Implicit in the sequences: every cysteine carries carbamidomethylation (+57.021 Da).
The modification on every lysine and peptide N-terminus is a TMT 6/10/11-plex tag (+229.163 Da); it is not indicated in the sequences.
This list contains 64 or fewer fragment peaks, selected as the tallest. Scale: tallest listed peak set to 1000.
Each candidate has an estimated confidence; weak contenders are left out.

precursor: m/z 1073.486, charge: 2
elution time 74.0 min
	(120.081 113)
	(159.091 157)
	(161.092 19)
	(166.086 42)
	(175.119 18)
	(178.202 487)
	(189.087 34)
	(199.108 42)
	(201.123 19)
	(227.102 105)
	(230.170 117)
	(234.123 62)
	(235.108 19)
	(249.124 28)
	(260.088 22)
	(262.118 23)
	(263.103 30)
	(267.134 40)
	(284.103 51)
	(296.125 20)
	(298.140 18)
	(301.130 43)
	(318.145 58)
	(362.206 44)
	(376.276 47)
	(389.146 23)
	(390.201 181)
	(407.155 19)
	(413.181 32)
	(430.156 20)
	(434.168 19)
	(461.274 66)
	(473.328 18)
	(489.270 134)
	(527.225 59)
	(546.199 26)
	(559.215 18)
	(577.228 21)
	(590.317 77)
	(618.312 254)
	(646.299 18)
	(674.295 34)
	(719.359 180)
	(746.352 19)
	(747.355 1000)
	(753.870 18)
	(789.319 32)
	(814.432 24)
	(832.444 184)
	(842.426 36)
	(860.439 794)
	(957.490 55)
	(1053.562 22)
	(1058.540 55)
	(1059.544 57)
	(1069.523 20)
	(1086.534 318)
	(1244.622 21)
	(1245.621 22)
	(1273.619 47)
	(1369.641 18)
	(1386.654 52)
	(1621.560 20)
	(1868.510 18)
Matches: {"CVEELPEWNFDGSSTF": "very high, 99%"}
Calculated mass: 2144.9564 Da
Share of listed intensity explained: 81%
Bonds covered: 10 of 15
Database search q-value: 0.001
Neutral mass: 2144.957 Da
Peptide ends: one end was not made by the enzyme
Peak annotations:
m/z 120.081: imm. F
m/z 159.091: imm. W
m/z 161.092: ST-28 internal
m/z 166.086: y1
m/z 189.087: ST internal
m/z 199.108: PE-28 internal
m/z 227.102: PE internal
m/z 230.170: tag ion
m/z 234.123: NF-28 internal
m/z 235.108: FD-28 internal
m/z 249.124: y2-18
m/z 260.088: DGS internal
m/z 262.118: NF internal
m/z 263.103: FD internal
m/z 267.134: y2
m/z 301.130: WN internal
m/z 362.206: a1
m/z 390.201: b1
m/z 407.155: FDGS internal
m/z 413.181: PEW internal
m/z 434.168: NFDG internal
m/z 461.274: a2
m/z 489.270: b2
m/z 527.225: PEWN internal
m/z 590.317: a3
m/z 618.312: b3
m/z 674.295: PEWNF internal
m/z 719.359: a4
m/z 747.355: b4
m/z 789.319: PEWNFD internal
m/z 832.444: a5
m/z 842.426: b5-18
m/z 860.439: b5
m/z 957.490: b6
m/z 1058.540: a7
m/z 1059.544: a7 isotope
m/z 1086.534: b7
m/z 1369.641: b9-17
m/z 1386.654: b9

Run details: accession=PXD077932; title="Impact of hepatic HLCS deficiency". This sample is of Mus musculus origin. The sample: run type: fraction series; material: liver; genotype: Hlcs floxed; time: 24 h fasted; tmt mix: eGFP-injected control and iCre-injected Hlcs liver knockout; fraction: 16. Peptides were produced with trypsin as the protease. Measured on Orbitrap Fusion Lumos (HCD).